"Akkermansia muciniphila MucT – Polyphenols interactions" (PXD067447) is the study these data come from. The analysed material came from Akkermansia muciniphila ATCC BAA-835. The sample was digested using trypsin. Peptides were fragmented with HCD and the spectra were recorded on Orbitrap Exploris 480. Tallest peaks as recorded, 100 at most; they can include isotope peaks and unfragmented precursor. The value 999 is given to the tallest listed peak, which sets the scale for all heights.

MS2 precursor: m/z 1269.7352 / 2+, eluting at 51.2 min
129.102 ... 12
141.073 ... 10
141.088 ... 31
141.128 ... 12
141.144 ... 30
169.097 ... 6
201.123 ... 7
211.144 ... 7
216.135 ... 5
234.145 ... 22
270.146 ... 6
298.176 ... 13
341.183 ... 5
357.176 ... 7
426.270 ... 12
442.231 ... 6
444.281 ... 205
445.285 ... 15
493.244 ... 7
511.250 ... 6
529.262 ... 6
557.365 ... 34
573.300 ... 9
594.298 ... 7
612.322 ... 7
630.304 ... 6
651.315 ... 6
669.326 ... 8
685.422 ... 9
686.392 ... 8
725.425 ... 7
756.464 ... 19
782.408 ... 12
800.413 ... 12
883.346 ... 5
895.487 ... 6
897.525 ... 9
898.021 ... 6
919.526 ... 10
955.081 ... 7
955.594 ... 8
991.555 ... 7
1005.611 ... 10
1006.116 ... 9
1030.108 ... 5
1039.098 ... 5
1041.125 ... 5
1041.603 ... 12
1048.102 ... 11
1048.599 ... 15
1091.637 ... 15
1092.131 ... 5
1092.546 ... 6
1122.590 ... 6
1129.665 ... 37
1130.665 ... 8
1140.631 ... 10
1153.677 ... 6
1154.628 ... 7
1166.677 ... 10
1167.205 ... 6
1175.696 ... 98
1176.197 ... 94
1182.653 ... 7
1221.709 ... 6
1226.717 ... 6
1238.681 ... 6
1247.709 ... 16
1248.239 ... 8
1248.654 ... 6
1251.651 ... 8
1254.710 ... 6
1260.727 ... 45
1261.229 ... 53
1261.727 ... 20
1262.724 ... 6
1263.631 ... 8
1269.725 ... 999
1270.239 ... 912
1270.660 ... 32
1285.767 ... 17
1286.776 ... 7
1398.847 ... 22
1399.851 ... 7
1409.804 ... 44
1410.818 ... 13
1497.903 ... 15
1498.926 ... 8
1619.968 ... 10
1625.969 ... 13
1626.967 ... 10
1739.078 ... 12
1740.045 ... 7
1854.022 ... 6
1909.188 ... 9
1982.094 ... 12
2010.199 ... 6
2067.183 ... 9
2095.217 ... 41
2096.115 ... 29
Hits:
- STPATATGLLQVLRPLYAQLPLSK (very high)
Formula: C116H196N30O33
Intensity explained: 35%
Bonds covered: 17 of 23
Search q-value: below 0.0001
Protein's organism: Akkermansia muciniphila
Observed mass: 2537.456 Da
Annotated peaks: 234.15 is y2, 444.28 is y4, 557.37 is y5, 685.42 is y6, 756.46 is y7, 919.53 is y8, 1129.67 is y10, 1285.77 is y11, 1398.85 is y12, 1497.90 is y13, 1625.97 is y14, 1739.08 is y15, 1909.19 is y17, 955.08 is y17^2, 2010.20 is y18, 1005.61 is y18^2, 1041.13 is y19^2, 1091.64 is y20^2, 1175.70 is y22^2, 357.18 is b4, 529.26 is b6, 630.30 is b7, 800.41 is b9, 1140.63 is b12, 1409.80 is b14, 1619.97 is b16, 1854.02 is b18, 1982.09 is b19, 991.56 is b19^2, 2095.22 is b20, 1048.10 is b20^2, 129.10 is y1-H2O, 216.14 is y2-H2O, 426.27 is y4-H2O, 1166.68 is y22-H2O^2, 1167.21 is y22-NH3^2, 511.25 is b6-H2O, 669.33 is b8-H2O, 782.41 is b9-H2O, 895.49 is b10-H2O, 1039.10 is b20-H2O^2, 2067.18 is a20, 1260.73 is parent-H2O^2, 169.10 is PA internal, 201.12 is LS internal, 211.14 is PL internal, 270.15 is TPA internal, 298.18 is PLS internal, 341.18 is PATA internal, 442.23 is PATAT internal, 573.30 is PLYAQ internal, 686.39 is PLYAQL internal, 445.29 is y4+i, 1006.12 is y18^2+i, 1048.60 is b20^2+i, 1092.13 is y20^2+i, 1130.67 is y10+i, 1176.20 is y22^2+i, 1261.23 is parent-H2O^2+i, 1261.73 is parent-H2O^2+2i, 1286.78 is y11+i, 1399.85 is y12+i, 1410.82 is b14+i, 1626.97 is y14+i